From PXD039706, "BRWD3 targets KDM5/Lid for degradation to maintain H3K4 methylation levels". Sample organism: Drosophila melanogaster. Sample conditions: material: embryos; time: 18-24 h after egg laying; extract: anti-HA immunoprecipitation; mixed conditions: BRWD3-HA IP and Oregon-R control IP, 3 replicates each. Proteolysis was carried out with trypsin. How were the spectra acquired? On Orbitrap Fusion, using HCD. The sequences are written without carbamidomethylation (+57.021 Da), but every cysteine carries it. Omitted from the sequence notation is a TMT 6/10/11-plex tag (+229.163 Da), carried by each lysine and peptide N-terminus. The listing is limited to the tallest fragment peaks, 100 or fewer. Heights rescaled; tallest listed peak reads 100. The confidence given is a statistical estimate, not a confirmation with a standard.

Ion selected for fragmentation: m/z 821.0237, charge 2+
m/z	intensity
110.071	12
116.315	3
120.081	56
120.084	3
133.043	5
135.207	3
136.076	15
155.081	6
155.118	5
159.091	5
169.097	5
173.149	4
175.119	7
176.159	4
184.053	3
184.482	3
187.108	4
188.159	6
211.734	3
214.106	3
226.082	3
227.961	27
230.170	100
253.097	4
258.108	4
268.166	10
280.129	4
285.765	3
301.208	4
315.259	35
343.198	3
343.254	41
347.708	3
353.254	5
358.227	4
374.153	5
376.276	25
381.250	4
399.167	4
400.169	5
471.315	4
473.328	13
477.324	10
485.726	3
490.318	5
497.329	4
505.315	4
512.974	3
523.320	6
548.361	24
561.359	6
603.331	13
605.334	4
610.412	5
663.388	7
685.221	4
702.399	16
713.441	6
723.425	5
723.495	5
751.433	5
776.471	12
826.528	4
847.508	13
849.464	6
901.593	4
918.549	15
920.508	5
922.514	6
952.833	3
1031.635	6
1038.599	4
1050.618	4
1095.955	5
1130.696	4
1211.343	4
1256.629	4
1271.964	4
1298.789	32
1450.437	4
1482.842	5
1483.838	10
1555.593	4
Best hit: IPGLLAALDATK, probability 99%
Molecular formula: C70[13C]8H135N15[15N]2O20 | Calculated monoisotopic mass: 1640.0278 Da | Mass error: +3.1 ppm | Share of listed intensity explained: 47% | Backbone bonds with an ion: 10 of 11 | Residues whose order the peaks leave open: P2-G3
Fragment annotation:
230.17: cleaved tag
268.17: PGL internal
315.26: a1
343.25: b1
376.28: y1
381.25: PGLL internal
477.32: y2
497.33: b3
523.32: PGLLAA internal
548.36: y3
610.41: b4
663.39: y4
723.50: b5
776.47: y5
847.51: y6
918.55: y7
1031.64: y8
1298.79: y11